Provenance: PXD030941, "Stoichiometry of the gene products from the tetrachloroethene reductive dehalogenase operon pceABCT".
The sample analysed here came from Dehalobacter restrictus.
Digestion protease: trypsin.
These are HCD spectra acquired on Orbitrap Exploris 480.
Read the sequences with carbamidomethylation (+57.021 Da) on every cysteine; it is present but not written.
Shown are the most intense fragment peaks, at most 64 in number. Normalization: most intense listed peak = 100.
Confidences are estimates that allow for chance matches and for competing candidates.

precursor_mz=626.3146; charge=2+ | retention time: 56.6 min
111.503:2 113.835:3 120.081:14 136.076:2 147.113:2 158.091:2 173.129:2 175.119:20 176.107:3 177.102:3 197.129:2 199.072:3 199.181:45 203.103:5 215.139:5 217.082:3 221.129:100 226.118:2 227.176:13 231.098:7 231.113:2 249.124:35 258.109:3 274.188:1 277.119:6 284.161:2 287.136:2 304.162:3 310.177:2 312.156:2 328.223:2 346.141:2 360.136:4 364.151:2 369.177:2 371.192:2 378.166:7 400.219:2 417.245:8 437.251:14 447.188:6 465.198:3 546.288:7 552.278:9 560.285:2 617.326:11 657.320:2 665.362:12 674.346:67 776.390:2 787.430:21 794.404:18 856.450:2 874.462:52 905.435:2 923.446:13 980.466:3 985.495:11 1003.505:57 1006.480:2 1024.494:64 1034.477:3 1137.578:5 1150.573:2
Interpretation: TFESLGAEIER (99%)
Modified residues: none; Molecular formula: C54H86N14O20; Theoretical neutral mass: 1250.6143 Da; Mass error: +0.3 ppm; Order not shown by the fragments: none
Fragment matches: 120.081 immonium F, 158.091 y1-17, 175.119 y1, 199.072 internal ES-18, 217.082 internal ES, 221.129 a2, 231.113 b2-18, 249.124 b2, 258.109 internal GAE, 277.119 internal FE, 287.136 y2-17, 304.162 y2, 346.141 internal FES-18, 364.151 internal FES, 371.192 internal LGAE, 378.166 b3, 400.219 y3-17, 417.245 y3, 447.188 b4-18, 465.198 b4, 546.288 y4, 617.326 y5, 657.320 y6-17, 674.346 y6, 787.430 y7, 856.450 y8-18, 874.462 y8, 985.495 y9-18, 1003.505 y9, 1150.573 y10
Apparently also in the isolation window: IITEEIDYVR, 2+, precursor 625.83. Ions: 227.176 b2, 274.188 y2, 328.223 b3, 437.251 y3, 552.278 y4, 665.362 y5, 794.404 y6, 923.446 y7, 1024.494 y8, 1137.578 y9